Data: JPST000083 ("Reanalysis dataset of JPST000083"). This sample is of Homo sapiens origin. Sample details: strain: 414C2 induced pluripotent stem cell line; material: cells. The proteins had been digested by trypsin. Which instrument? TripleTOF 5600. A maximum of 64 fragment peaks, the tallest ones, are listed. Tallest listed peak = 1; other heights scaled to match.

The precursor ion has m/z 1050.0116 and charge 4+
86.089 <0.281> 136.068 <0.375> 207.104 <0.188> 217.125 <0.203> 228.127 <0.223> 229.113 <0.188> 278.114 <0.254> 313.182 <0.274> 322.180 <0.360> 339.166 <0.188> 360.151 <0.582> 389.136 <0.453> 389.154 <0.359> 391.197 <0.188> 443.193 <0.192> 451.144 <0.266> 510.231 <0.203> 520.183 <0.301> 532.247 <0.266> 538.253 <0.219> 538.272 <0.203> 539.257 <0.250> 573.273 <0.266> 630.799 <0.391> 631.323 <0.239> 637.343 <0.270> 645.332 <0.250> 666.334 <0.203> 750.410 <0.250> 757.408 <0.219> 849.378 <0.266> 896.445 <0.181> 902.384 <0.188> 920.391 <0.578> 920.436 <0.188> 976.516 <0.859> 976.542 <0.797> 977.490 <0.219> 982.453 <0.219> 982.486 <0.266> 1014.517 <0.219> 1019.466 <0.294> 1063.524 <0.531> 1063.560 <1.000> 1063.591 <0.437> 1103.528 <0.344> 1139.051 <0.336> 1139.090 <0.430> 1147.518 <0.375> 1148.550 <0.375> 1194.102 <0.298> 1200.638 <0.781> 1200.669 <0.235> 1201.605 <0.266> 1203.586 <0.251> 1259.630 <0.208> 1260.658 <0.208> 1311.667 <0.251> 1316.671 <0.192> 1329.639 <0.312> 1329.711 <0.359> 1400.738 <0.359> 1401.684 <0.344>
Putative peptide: LDC(cam)PFDTAVQLAAYNLQAELGDYDLAEHSPELVSEFR, probable, 90%
Calculated mass: 4195.9685 Da; Intensity explained: 30%; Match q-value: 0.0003; Protein: Band 4.1-like protein 5 (EPB41L5, Q9HCM4)
Fragment assignments: 389.15 = b(3); 532.25 = int PFDTA; 538.25 = y(4); 637.34 = y(5); 750.41 = y(6); 896.45 = y(15)^2; 902.38 = b(8)-H2O; 920.39 = b(8); 976.52 = y(8); 982.45 = y(17)^2; 1019.47 = b(9); 1063.52 = y(9); 1103.53 = y(19)^2; 1139.05 = y(20)^2; 1147.52 = b(10); 1259.63 = y(22)^2; 1311.67 = y(11)-H2O; 1329.64 = y(11)